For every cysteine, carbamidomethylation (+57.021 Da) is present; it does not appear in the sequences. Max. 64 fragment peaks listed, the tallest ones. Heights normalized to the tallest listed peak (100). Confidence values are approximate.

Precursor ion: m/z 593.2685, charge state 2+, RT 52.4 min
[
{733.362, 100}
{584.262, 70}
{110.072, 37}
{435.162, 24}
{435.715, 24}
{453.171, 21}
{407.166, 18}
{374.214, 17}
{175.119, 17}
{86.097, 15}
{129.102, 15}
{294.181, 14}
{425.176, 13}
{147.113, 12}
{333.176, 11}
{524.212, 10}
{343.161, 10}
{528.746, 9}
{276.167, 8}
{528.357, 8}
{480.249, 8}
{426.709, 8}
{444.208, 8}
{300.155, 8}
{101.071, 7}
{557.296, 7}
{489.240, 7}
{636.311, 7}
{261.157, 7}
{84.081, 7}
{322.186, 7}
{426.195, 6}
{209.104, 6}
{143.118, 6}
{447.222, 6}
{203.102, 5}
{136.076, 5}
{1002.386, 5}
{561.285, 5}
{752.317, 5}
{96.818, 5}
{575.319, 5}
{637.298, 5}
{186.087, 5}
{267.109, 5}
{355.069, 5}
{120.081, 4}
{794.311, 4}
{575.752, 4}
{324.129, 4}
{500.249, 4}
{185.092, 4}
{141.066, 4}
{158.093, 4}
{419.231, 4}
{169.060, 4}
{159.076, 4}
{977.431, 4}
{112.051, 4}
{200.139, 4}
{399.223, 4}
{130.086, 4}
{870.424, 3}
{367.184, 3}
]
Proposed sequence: EGEHPFDQAR (confident)
Monoisotopic mass: 1184.5210 Da
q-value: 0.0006
Fragment annotation:
* 101.071 = immonium Q
* 110.072 = immonium H
* 120.081 = immonium F
* 158.093 = y1-NH3
* 159.076 = a2
* 169.060 = b2-H2O
* 175.119 = y1
* 267.109 = internal-EH
* 324.129 = internal-GEH
* 367.184 = y6^2
* 374.214 = y3
* 425.176 = a4
* 426.709 = y7-H2O^2
* 435.162 = b4-H2O
* 435.715 = y7^2
* 453.171 = b4
* 489.240 = y4
* 528.746 = y9^2
* 584.262 = precursor-H2O^2
* 636.311 = y5
* 733.362 = y6
* 794.311 = b7-H2O
* 870.424 = y7

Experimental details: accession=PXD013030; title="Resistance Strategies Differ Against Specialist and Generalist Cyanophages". Experimental condition: organism: Synechococcus; treatment: cyanophage infection. The proteins underwent trypsin digestion. Instrument and fragmentation method: Q Exactive, HCD.